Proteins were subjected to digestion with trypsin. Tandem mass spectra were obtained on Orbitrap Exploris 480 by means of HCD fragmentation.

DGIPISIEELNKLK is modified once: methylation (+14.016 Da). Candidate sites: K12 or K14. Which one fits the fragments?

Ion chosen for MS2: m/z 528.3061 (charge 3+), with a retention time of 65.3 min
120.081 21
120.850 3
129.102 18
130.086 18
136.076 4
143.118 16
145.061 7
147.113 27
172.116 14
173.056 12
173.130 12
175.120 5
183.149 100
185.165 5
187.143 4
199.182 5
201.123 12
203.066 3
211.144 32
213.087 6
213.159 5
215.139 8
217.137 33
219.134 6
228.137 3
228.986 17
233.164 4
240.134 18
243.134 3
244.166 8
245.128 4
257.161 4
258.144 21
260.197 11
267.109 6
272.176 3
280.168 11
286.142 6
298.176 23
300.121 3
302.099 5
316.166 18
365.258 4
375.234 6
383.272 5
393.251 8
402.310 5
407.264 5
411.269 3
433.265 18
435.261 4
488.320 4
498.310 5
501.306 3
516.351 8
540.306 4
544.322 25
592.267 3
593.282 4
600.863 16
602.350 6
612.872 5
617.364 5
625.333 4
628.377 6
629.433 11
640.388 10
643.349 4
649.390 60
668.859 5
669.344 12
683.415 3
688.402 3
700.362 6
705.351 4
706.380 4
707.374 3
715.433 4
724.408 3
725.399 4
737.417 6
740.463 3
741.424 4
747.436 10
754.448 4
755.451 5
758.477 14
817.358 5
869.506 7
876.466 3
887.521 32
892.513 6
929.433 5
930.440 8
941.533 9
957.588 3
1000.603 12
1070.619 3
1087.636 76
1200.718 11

The site is K12, and the peptide is written DGIPISIEELNK[Methyl]LK. Judged by y1 at 147.113 and y2 at 260.197, the fit is to K12 and not to K14.

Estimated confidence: 0.90
Fragment matches: 1087.636 = y9, 649.390 = y11 2+, 887.521 = y7, 147.113 = y1, 544.322 = y9 2+, 298.176 = int(PIS), 258.144 = a3, 129.102 = y1-H2O, 433.265 = y11 3+, 130.086 = y1-NH3, 600.863 = y10 2+, 758.477 = y6, 173.056 = b2, 1000.603 = y8, 669.344 = int(PISIEE), 280.168 = int(PIS-H2O), 260.197 = y2, 629.433 = y5, 1200.718 = y10, 640.388 = y11-H2O 2+, 516.351 = y4, 145.061 = a2, 869.506 = y7-H2O, 286.142 = b3, 402.310 = y3, 540.306 = int(PISIE), 435.261 = y7-H2O 2+, 740.463 = y6-H2O, 1070.619 = y9-NH3